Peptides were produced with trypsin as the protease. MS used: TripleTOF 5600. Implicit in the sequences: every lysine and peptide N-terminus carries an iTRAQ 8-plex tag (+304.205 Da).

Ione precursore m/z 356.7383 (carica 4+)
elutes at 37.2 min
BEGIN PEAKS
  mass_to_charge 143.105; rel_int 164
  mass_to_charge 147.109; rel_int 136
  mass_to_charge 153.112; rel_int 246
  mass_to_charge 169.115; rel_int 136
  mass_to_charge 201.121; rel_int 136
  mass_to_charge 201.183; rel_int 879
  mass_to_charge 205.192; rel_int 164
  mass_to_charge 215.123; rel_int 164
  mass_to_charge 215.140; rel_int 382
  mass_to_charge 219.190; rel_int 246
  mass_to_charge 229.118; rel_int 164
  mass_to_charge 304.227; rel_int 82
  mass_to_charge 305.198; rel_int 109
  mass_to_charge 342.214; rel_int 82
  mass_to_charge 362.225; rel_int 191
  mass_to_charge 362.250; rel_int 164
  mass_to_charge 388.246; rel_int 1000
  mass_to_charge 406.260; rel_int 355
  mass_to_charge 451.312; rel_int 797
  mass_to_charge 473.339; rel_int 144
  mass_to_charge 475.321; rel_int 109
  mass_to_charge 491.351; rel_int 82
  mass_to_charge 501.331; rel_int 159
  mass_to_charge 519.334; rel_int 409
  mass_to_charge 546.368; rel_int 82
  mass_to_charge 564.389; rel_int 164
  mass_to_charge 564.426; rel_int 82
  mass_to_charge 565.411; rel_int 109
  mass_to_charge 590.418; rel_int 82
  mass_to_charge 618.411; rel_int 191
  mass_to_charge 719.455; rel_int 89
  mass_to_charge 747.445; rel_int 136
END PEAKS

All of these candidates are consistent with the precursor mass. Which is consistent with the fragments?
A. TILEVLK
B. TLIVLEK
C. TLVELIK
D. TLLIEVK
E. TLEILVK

The answer is C, TLVELIK.

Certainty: confident
Fragment annotation: 451.312 y(1); 519.334 b(2); 406.260 b(1); 618.411 b(3); 564.389 y(2); 501.331 b(2)-H2O; 747.445 b(4); 719.455 a(4); 491.351 a(2); 590.418 a(3)